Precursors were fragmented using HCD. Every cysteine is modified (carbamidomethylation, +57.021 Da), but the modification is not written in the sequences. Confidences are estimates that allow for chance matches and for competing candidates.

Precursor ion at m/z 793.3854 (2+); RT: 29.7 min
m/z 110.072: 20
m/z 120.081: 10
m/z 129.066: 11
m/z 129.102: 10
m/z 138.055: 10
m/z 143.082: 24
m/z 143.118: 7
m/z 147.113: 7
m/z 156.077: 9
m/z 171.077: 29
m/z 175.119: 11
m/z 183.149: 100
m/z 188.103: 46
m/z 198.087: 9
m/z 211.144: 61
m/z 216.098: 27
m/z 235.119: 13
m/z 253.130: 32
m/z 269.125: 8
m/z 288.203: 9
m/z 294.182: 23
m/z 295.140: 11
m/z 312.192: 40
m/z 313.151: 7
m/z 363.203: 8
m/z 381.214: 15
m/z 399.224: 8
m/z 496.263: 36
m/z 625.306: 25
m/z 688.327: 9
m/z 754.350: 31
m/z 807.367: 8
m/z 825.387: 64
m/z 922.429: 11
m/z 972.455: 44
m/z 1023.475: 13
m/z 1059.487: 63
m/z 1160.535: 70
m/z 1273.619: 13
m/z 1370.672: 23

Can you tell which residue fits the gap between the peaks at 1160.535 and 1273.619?
The gap amounts to 113.084; the matching residue is leucine or isoleucine (L/I) at residue mass 113.084.

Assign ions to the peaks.
ion	m/z
y1	156.077
y2	253.130
y4	496.263
y5	625.306
y6	754.350
y7	825.387
y8	972.455
y9	1059.487
y10	1160.535
y11	1273.619
y12	1370.672
b2	216.098
b3	313.151
y2-18	235.119
b2-18	198.087
b3-18	295.140
a2	188.103
int PL-28	183.149
int PL	211.144
int TPL-18	294.182
int TPL	312.192
int PLTS	399.224
Imm-H	110.072
Imm-F	120.081

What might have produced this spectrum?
{"NTPLTSFAEESRPH": 0.99}